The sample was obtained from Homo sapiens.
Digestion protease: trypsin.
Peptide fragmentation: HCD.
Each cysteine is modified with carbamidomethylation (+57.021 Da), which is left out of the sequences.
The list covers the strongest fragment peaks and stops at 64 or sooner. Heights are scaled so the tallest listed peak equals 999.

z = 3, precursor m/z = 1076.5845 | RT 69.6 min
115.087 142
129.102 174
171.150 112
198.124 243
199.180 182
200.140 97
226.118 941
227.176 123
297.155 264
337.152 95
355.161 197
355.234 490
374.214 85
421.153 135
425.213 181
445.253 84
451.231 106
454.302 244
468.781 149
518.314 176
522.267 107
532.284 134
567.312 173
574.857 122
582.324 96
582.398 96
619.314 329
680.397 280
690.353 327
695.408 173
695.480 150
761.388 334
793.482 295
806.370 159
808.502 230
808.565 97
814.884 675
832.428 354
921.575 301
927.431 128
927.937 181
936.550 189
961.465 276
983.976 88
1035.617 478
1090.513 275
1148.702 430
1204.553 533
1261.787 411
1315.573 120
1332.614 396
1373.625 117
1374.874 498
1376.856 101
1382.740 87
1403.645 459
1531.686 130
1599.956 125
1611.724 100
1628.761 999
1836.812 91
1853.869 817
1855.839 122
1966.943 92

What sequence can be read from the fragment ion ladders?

The neutral mass calculated from the precursor m/z 1076.5845 and charge 3+ is 3226.732 Da.

y ions, from the C-terminus, starting at water plus a proton (19.018):
y? 374.214: +355.196 = residues left unassigned
y? 445.253: +71.039 = A
y? 532.284: +87.031 = S
y? 619.314: +87.030 = S
y? 690.353: +71.039 = A
y? 761.388: +71.035 = A
y? 832.428: +71.040 = A
y? 961.465: +129.037 = E
y? 1090.513: +129.048 = E
y? 1204.553: +114.040 = N
y? 1332.614: +128.061 = Q
y? 1403.645: +71.031 = A
y? 1628.761: +225.116 = possibly P + Q
y? 1853.869: +225.108 = possibly P + Q
y? 1966.943: +113.074 = L/I
MH+ minus the last y ion: 1260.80 = residues left unassigned

The b ladder begins at 1.007 (a proton) and is read from the N-terminus:
b2 227.176: +226.169 = possibly L/I + L/I
b3 355.234: +128.058 = Q
b4 454.302: +99.068 = V
b5 582.398: +128.096 = K
b? 936.550: +354.152 = residues left unassigned
b? 1035.617: +99.067 = V
b? 1148.702: +113.085 = L/I
b? 1261.787: +113.085 = L/I
b? 1374.874: +113.087 = L/I

These steps get as far as [gap 226.169]QVK[gap 354.152]VLLL[gap 225.108][gap 225.116]AQNEEAAASSA[gap 355.196], leaving the gaps open. Each L may be isoleucine.

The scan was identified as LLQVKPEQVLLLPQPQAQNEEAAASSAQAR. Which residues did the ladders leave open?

226.169: LL, 226.168 by calculation
354.152: PEQ, 354.154 by calculation
225.108: PQ, 225.111 by calculation
225.116: PQ, 225.111 by calculation
355.196: QAR, 355.197 by calculation
Total: 3226.731 Da calculated, 3226.732 Da from the precursor.

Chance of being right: 99%
Peak assignments:
m/z 1628.761: y_16
m/z 226.118: int. PQ
m/z 1853.869: y_18
m/z 814.884: y_16^2+
m/z 1204.553: y_12
m/z 1374.874: b_12
m/z 355.234: b_3
m/z 1035.617: b_9
m/z 1403.645: y_14
m/z 1148.702: b_10
m/z 1261.787: b_11
m/z 1332.614: y_13
m/z 832.428: y_9
m/z 761.388: y_8
m/z 619.314: y_6
m/z 690.353: y_7
m/z 680.397: int. PEQVLL
m/z 961.465: y_10
m/z 1090.513: y_11
m/z 297.155: int. PQA
m/z 454.302: b_4
m/z 198.124: int. PQ-28
m/z 355.161: int. PEQ
m/z 936.550: b_8
m/z 199.180: a_2
m/z 927.937: y_18^2+ isotope
m/z 425.213: int. QPQA
m/z 518.314: b_9^2+
m/z 567.312: int. PEQVL
m/z 806.370: y_16-17^2+
m/z 468.781: b_8^2+
m/z 532.284: y_5
m/z 927.431: y_18^2+
m/z 227.176: b_2
m/z 574.857: b_10^2+
m/z 1315.573: y_13-17
m/z 522.267: int. PQPQA
m/z 451.231: int. PQPQ
m/z 1611.724: y_16-17
m/z 582.398: b_5
m/z 337.152: int. PEQ-18
m/z 1966.943: y_19
m/z 983.976: y_19^2+
m/z 374.214: y_3
m/z 445.253: y_4